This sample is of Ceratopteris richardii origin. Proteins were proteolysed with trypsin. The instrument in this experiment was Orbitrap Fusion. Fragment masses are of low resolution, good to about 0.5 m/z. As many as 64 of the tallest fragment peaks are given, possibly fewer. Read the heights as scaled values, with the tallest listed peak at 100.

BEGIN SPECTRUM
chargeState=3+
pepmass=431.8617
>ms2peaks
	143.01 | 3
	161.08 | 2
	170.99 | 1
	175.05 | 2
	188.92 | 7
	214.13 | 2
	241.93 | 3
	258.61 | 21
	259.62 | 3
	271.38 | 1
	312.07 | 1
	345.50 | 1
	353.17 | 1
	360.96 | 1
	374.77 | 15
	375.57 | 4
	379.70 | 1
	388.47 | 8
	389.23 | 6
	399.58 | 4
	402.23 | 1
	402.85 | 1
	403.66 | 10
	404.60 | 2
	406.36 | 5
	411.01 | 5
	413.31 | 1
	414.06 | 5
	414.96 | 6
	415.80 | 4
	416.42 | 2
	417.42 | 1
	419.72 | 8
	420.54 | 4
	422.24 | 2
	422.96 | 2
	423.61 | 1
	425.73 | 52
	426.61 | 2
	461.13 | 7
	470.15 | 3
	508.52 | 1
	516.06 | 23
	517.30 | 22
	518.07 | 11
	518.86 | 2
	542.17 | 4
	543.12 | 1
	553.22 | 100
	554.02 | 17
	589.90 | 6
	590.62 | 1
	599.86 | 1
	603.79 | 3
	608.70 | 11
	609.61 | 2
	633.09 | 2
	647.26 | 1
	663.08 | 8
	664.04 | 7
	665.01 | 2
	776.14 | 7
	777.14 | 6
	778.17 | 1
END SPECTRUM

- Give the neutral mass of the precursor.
  1292.563 Da. Working: subtract the proton mass 1.00728 from the m/z, then multiply by 3.

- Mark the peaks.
  a2 (161.08), y6 2+ (403.66), y7 2+ (461.13), y4 (542.17), y4 isotope (543.12), y9 2+ (553.22), y10 2+ (603.79)

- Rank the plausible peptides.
  STAIDTYDDHR (confidence 99%)

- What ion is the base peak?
  The peak at m/z 553.22 is assigned to y9 2+, which represents the last 9 residues (AIDTYDDHR), charge 2+.